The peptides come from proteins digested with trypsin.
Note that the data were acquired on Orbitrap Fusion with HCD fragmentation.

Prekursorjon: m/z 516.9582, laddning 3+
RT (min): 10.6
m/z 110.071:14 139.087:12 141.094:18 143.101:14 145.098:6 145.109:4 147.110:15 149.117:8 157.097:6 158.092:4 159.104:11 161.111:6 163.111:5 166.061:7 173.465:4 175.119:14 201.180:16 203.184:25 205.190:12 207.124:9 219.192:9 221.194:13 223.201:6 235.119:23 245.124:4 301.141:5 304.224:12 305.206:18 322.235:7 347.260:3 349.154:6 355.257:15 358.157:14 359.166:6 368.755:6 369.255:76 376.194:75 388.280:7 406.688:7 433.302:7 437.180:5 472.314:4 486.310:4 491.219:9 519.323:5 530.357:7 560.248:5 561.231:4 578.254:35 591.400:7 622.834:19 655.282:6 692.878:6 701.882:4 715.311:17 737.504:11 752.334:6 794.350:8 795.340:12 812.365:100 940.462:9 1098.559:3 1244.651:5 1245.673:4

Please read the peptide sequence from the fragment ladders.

Neutral mass 1547.853 Da (precursor m/z 516.9582, 3+).

y series (read from the C-terminus; start 19.018, water plus a proton):
y1 175.119: +156.101 = R
y 376.194: +201.075 = maybe N + S; order not shown
y 491.219: +115.025 = D
y 578.254: +87.035 = S
y 715.311: +137.057 = H
y 812.365: +97.054 = P
What remains between the final y ion and the whole peptide (MH+)? 736.50 = K(+304.21) with the terminal +304.21

Partial sequence: (+304.21)-K(+304.21)PHSD[gap 201.075]R.

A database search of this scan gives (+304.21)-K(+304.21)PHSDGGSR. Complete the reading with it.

Gap 201.075 -> GGS (201.075)
The whole peptide comes to 1547.863 Da, against 1547.853 measured.

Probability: 0.99
Ions assigned:
110.071: immonium H
158.092: y1-NH3+
175.119: y1+
207.124: PH-CO internal
235.119: PH internal
245.124: y2-NH3+
349.154: y7-H2O++
358.157: y7++
359.166: y4-NH3+
369.255: b1++
376.194: y4+
406.688: y8++
437.180: PHSD internal
486.310: b3++
491.219: y5+
560.248: y6-H2O+
561.231: y6-NH3+
578.254: y6+
715.311: y7+
737.504: b1+
794.350: y8-H2O+
795.340: y8-NH3+
812.365: y8+